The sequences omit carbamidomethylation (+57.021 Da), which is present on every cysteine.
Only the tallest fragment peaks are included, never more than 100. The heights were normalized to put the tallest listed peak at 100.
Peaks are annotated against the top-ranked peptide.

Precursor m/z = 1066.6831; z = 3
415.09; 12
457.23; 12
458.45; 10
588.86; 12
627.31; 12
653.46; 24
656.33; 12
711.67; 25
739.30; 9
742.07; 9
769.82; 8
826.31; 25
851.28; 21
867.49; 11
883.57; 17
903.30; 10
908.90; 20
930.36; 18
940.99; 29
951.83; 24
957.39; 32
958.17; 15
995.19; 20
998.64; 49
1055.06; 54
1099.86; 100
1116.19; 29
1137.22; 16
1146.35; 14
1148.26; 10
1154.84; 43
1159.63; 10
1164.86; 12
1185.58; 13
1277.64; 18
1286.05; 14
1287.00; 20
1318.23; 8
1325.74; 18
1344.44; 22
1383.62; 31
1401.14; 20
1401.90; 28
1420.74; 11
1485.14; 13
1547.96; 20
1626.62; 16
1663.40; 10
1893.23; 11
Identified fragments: {"b4-H3PO4": 415.09, "y5": 457.23, "y11++": 588.86, "y12++": 653.46, "y7": 656.33, "y15++": 826.31, "y16++": 883.57, "b8-H3PO4": 903.30, "y17++": 940.99, "y26-H3PO4+++": 957.39, "y18++": 998.64, "y20++": 1099.86, "b9": 1116.19, "y21-H2O++": 1154.84, "y11-NH3": 1159.63, "y23++": 1286.05, "b11": 1318.23, "y25++": 1401.14, "y13": 1420.74, "b14": 1663.40, "b16": 1893.23}
Proposed peptide: DDS[+79.9663]DDDEEDSDDDDDDEDM[+15.9949]EEAKPAAAK
Conf.: 0.80
Other candidates: DDSDDDEEDS[+79.9663]DDDDDDEDM[+15.9949]EEAKPAAAK (0.20)
Measured neutral mass: 3197.027 Da

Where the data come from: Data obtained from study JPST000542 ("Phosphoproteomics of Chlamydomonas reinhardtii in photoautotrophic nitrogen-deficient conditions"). The peptides result from digestion with trypsin. Data acquired on LTQ Orbitrap. Fragment tolerance: 0.5 m/z.